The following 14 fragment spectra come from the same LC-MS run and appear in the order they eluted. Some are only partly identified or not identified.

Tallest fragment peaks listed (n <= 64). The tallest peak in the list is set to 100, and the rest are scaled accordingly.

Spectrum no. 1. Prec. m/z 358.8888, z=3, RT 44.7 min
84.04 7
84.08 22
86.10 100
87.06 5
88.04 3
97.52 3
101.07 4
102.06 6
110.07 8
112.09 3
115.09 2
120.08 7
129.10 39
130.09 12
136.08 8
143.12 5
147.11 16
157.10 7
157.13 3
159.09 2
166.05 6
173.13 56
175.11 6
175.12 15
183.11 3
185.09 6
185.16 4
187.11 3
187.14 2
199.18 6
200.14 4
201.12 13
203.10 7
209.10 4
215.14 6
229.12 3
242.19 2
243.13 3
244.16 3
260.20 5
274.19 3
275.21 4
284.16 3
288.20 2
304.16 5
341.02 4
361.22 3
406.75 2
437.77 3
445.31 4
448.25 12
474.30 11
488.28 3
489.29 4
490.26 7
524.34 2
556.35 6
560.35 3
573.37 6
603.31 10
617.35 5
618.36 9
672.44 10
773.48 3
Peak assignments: 84.04 immonium Q-17; 84.08 immonium K-17; 86.10 immonium L/I; 101.07 immonium Q; 129.10 y1-18; 130.09 y1-17; 147.11 y1; 173.13 a2; 175.11 internal TT-28; 183.11 b2-18; 185.09 internal TT-18; 187.14 internal LT-28; 201.12 b2; 203.10 internal TT; 215.14 internal LT; 242.19 internal LK; 275.21 y2; 284.16 b3-18; 437.77 y8^2; 445.31 y4; 556.35 y5-17; 573.37 y5; 672.44 y6; 773.48 y7
Proposed sequence: SLTTVQGLKK [99%]

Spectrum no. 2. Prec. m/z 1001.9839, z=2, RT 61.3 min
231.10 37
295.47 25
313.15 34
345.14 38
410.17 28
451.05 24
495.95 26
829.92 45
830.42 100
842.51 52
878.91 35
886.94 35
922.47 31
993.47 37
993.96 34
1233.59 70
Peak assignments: 231.10 b2; 313.15 internal PSQ; 345.14 b3; 829.92 y15^2; 886.94 y16^2; 993.47 precursor-17^2; 1233.59 y11
Proposed sequence: TENPSQIEQKEEEAGSVK [60%]; another sequence or form [40%]

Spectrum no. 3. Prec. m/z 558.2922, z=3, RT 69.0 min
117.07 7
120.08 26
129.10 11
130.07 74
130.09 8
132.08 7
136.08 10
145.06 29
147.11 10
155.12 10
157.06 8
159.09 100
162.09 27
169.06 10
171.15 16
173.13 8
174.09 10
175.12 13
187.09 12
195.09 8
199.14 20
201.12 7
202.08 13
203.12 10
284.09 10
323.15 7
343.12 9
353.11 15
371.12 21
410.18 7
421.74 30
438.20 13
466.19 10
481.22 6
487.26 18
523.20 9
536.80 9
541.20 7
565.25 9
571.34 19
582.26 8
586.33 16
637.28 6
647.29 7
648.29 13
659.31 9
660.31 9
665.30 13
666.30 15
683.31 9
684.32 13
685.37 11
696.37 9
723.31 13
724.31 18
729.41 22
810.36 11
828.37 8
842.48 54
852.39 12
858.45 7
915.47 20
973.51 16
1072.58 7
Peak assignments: 129.10 y1-18; 130.09 y1-17; 147.11 y1; 169.06 b2-18; 284.09 b3-18; 371.12 b4-18; 421.74 y7^2; 487.26 y8^2; 536.80 y9^2; 586.33 y10^2; 696.37 internal PNKEQV; 842.48 y7; 973.51 y8; 1072.58 y9
Proposed sequence: EGDSLVVMPNKEQVK [90%]

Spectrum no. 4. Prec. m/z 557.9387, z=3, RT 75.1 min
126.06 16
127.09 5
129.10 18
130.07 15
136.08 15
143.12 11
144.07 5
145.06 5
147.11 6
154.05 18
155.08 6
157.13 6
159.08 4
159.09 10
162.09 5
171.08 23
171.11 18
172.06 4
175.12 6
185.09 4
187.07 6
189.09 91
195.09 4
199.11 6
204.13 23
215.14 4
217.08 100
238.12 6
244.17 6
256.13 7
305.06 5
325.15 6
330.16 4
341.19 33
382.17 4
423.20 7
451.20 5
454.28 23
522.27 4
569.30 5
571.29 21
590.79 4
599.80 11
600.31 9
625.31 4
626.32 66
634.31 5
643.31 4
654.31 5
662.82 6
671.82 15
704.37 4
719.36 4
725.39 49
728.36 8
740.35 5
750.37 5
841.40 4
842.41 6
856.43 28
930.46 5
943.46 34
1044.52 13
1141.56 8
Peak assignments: 127.09 internal GP-28; 129.10 y1-18; 143.12 internal IG-28; 145.06 internal GS; 147.11 y1; 155.08 internal GP; 171.11 internal IG; 189.09 a2; 195.09 internal HG; 199.11 internal PT; 204.13 y2; 217.08 b2; 238.12 internal GPT-18; 256.13 internal GPT; 330.16 b3; 341.19 y3; 423.20 internal GDIH; 454.28 y4; 569.30 y5; 571.29 y11^2; 590.79 y12-18^2; 599.80 y12^2; 626.32 y6; 634.31 y13-18^2; 643.31 y13^2; 662.82 y14-18^2; 671.82 y14^2; 719.36 y15-18^2; 725.39 y7; 728.36 y15^2; 856.43 y8; 943.46 y9; 1044.52 y10; 1141.56 y11
Proposed sequence: SEIGSGPTSMVGDIHGK [99%]

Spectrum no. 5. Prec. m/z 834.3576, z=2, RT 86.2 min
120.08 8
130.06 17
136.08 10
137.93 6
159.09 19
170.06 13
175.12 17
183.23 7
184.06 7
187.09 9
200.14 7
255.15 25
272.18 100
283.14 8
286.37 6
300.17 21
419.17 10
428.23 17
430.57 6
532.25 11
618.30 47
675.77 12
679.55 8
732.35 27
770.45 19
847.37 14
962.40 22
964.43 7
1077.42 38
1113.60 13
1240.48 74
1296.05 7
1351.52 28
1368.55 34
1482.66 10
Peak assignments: 136.08 immonium Y; 159.09 immonium W; 175.12 y1; 272.18 a2; 300.17 b2; 428.23 b3; 618.30 y5; 675.77 y11-18^2; 732.35 y6; 847.37 y7; 962.40 y8; 1077.42 y9; 1240.48 y10; 1351.52 y11-17; 1368.55 y11
Proposed sequence: WIQYDDDNPSMQR [99%]

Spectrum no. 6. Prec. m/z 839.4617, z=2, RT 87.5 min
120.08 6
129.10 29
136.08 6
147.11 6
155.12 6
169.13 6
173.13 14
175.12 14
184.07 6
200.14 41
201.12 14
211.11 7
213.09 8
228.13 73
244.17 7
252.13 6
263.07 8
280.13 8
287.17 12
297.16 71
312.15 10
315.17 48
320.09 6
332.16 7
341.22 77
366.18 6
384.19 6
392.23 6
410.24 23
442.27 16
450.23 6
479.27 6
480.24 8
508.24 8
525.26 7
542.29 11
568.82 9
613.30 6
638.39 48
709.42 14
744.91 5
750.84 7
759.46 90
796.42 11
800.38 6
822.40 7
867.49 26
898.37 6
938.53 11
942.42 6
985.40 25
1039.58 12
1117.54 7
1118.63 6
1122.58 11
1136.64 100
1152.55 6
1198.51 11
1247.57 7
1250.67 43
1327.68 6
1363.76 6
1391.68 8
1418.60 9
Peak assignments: 129.10 y1-18; 147.11 y1; 173.13 internal LS-28; 200.14 a2; 201.12 internal LS; 211.11 b2-17; 228.13 b2; 244.17 y2; 287.17 a3; 297.16 b3-18; 315.17 b3; 341.22 y3; 384.19 internal NPTA; 410.24 b4-18; 442.27 y4; 525.26 b5-17; 542.29 b5; 568.82 y12^2; 638.39 y6; 709.42 y7; 867.49 y9; 938.53 y10; 1039.58 y11; 1136.64 y12; 1250.67 y13; 1363.76 y14
Proposed sequence: NLSLNPTASAAPVTPPK [99%]

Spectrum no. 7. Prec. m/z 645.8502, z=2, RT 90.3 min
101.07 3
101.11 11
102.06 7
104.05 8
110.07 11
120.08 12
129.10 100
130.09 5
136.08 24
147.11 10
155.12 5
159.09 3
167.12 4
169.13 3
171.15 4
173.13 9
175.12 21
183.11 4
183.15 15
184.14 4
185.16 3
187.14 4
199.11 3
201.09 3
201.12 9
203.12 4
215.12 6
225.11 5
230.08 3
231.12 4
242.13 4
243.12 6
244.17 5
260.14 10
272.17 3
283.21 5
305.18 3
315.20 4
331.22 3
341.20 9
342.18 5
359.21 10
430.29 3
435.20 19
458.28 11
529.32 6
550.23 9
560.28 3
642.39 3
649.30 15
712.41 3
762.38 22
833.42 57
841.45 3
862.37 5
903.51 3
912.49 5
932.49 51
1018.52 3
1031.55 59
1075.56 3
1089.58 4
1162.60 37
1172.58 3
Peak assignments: 101.11 a1; 102.06 immonium E; 104.05 immonium M; 175.12 y1; 203.12 internal MV-28; 231.12 internal MV; 242.13 b2-18; 243.12 b2-17; 260.14 b2; 331.22 a3; 341.20 b3-18; 342.18 b3-17; 359.21 b3; 435.20 y3; 458.28 b4; 529.32 b5; 550.23 y4; 642.39 b6; 649.30 y5; 762.38 y6; 833.42 y7; 932.49 y8; 1031.55 y9; 1162.60 y10
Proposed sequence: KMVVALVDMER [99%]

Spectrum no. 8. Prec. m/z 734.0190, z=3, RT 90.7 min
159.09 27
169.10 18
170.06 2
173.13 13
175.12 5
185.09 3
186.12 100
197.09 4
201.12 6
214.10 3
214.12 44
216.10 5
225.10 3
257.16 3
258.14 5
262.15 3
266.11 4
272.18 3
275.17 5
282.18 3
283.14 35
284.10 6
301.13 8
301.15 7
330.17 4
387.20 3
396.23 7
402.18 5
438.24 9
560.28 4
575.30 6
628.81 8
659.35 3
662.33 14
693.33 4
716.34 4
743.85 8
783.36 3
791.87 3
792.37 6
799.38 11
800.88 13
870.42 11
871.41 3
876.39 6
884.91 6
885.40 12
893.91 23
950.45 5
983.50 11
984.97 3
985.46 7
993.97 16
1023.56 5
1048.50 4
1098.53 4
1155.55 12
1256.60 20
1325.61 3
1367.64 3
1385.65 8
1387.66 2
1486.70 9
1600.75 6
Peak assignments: 159.09 immonium W; 173.13 internal SI-28; 186.12 a2; 197.09 b2-17; 201.12 internal SI; 214.12 b2; 216.10 internal NT; 225.10 internal HS; 257.16 y2-18; 258.14 y2-17; 275.17 y2; 283.14 b3-18; 301.13 internal WN; 301.15 b3; 396.23 b4-18; 402.18 internal WNT; 438.24 y3; 575.30 y4; 628.81 y11^2; 662.33 y5; 693.33 y12^2; 743.85 y13^2; 791.87 y14-18^2; 792.37 y14-18^2+i; 799.38 y6; 800.88 y14^2; 870.42 y7; 884.91 y15-18^2; 885.40 y15-17^2; 893.91 y15^2; 950.45 y16^2; 983.50 y8; 984.97 y17-18^2; 985.46 y17-17^2; 993.97 y17^2; 1098.53 y9; 1155.55 y10; 1256.60 y11; 1367.64 y12-18; 1385.65 y12; 1486.70 y13; 1600.75 y14
Proposed sequence: NVSIWNTETGDLAHSHYQK [99%]

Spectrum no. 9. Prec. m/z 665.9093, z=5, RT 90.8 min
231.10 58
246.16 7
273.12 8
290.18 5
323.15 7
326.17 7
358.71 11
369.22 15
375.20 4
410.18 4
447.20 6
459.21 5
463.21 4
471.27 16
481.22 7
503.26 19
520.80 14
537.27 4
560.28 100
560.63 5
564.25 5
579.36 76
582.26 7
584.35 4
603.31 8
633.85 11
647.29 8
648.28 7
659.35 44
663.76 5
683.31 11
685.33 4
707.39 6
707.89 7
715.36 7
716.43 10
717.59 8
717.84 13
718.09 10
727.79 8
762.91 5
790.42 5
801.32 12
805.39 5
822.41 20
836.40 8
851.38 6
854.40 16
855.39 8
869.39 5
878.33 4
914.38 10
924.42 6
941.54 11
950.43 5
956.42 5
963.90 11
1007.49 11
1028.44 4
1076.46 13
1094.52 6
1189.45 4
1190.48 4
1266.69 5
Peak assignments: 231.10 b2; 290.18 y5^2; 326.17 b3-18; 358.71 y6^2; 369.22 y3; 447.20 internal DPPH; 459.21 b4; 471.27 y8^2; 520.80 y9^2; 579.36 y5; 633.85 y11^2; 707.39 y12^2; 707.89 y12^2+i; 762.91 y13-17^2; 941.54 y8; 1266.69 y11
Proposed sequence: TELDPPHDSNDDSSHHQFPEVPQHPLPPR [90%]

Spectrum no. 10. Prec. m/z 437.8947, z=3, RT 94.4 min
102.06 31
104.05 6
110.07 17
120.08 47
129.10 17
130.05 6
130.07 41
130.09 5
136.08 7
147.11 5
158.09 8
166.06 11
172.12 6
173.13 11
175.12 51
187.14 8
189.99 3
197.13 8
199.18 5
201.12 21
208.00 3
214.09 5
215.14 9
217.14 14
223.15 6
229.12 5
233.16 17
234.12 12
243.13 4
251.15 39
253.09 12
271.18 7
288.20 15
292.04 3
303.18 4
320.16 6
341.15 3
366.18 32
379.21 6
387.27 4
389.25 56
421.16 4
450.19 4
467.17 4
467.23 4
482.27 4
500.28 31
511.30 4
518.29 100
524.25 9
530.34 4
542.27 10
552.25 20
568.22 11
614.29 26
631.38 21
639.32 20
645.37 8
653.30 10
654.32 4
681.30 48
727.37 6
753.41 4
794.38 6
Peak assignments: 102.06 immonium E; 110.07 immonium H; 158.09 y1-17; 175.12 y1; 187.14 internal TL-28; 197.13 internal TL-18; 215.14 internal TL; 223.15 a2; 243.13 internal EI; 251.15 b2; 253.09 internal HD; 271.18 y2-17; 288.20 y2; 341.15 b5^2; 366.18 b3; 389.25 y3; 500.28 y4-18; 518.29 y4; 552.25 b4; 568.22 internal HDWE; 631.38 y5; 653.30 a5; 681.30 b5; 794.38 b6
Proposed sequence: IHDWEIETLR [99%]

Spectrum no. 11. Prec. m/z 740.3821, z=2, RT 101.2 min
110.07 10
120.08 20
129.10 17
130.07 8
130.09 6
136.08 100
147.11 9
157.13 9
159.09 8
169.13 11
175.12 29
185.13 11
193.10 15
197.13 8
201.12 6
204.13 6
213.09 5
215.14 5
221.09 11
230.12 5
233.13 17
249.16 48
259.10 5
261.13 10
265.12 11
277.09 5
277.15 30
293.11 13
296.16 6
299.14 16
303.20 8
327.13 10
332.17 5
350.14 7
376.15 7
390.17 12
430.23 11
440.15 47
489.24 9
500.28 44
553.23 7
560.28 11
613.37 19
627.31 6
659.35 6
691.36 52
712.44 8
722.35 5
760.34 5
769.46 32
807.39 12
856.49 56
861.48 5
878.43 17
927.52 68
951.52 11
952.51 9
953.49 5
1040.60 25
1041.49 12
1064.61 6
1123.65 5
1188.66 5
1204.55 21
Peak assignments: 136.08 immonium Y; 157.13 internal IA-28; 175.12 y1; 185.13 internal IA; 233.13 internal M(ox)I-28; 261.13 internal M(ox)I; 265.12 a2; 277.09 internal EM(ox); 293.11 b2; 332.17 internal M(ox)IA; 376.15 b3-64; 390.17 internal EM(ox)I; 440.15 b3; 489.24 b4-64; 500.28 y4; 553.23 b4; 613.37 y5; 712.44 y6; 769.46 y7; 856.49 y8; 927.52 y9; 1040.60 y10; 1123.65 y11-64
Proposed sequence: YEM(ox)IASGVLPIDR [99%]

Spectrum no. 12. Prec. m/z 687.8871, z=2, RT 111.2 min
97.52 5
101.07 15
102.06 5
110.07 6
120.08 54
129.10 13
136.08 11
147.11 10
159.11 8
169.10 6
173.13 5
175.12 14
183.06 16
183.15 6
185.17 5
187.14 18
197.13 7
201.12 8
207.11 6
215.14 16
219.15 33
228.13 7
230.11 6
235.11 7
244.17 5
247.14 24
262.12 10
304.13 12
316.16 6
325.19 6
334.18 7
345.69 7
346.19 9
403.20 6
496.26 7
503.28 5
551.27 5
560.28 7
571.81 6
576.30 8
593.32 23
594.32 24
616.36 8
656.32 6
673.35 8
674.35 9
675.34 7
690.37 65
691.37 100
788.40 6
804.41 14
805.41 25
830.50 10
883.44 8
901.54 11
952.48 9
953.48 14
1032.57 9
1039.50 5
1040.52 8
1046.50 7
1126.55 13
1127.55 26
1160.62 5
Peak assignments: 101.07 immonium Q; 102.06 immonium E; 129.10 y1-18; 147.11 y1; 187.14 a2; 197.13 b2-18; 215.14 b2; 325.19 b3-18; 503.28 y4; 571.81 y10-18^2; 616.36 y5; 830.50 y7; 901.54 y8; 1032.57 y9; 1160.62 y10
Proposed sequence: LTQMATILNLEK [90%]

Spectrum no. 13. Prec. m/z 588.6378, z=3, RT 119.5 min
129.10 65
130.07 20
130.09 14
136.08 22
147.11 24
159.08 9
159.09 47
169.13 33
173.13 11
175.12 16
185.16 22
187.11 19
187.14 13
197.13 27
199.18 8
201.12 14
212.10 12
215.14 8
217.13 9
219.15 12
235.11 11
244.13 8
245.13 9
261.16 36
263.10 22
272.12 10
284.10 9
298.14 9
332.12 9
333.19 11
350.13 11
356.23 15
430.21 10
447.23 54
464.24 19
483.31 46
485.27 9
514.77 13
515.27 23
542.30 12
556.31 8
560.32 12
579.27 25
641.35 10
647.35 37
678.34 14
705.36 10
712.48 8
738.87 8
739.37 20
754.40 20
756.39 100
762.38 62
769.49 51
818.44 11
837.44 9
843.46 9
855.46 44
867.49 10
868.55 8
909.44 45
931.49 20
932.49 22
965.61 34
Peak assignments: 129.10 y1-18; 130.09 y1-17; 147.11 y1; 159.09 immonium W; 173.13 internal SI-28; 201.12 internal SI; 235.11 internal FD-28; 244.13 y2-17; 261.16 y2; 263.10 internal FD; 272.12 internal GVD; 332.12 internal FDS-18; 350.13 internal FDS; 356.23 b3; 430.21 y3-17; 447.23 y3; 485.27 b4; 542.30 b5; 560.32 y4; 647.35 y5; 756.39 b7; 762.38 y6; 837.44 b8-18; 855.46 b8; 909.44 y7
Proposed sequence: KVQEGVDVFDSIWNK [99%]

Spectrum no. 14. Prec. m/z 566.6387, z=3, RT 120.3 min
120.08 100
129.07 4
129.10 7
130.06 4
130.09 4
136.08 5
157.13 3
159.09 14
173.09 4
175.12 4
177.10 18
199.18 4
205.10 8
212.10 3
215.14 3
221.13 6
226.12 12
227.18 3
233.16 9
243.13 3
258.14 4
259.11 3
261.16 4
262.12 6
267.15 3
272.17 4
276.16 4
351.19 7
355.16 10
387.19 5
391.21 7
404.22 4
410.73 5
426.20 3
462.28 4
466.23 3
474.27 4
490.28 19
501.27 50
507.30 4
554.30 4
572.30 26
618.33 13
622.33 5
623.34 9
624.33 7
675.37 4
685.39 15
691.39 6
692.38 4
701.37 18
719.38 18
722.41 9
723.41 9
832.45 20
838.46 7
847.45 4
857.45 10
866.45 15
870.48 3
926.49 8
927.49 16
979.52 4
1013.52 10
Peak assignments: 120.08 immonium F; 129.10 y1-18; 130.09 y1-17; 226.12 internal PQ; 233.16 internal FL-28; 258.14 y2-18; 261.16 internal FL; 276.16 y2; 351.19 b6-18^2; 355.16 internal PQE; 387.19 y3-17; 391.21 b3; 404.22 y3; 426.20 internal APQE; 462.28 a4; 490.28 b4; 501.27 y4; 554.30 y5-18; 572.30 y5; 618.33 b5; 685.39 y6; 691.39 a6; 701.37 b6-18; 719.38 b6; 832.45 y7; 838.46 a7; 866.45 b7; 979.52 y8; 1013.52 b8
Proposed sequence: RSFVQTFFLAPQEK [99%]

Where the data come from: Sample source (organism): Arabidopsis thaliana. The sample: material: seedlings; time: 8 days growth, 6 h biotin labelling; medium: liquid medium; extract: streptavidin-purified biotinylated proteins, on-bead trypsin digest. The proteins underwent trypsin digestion. Source instrument: Q Exactive Plus.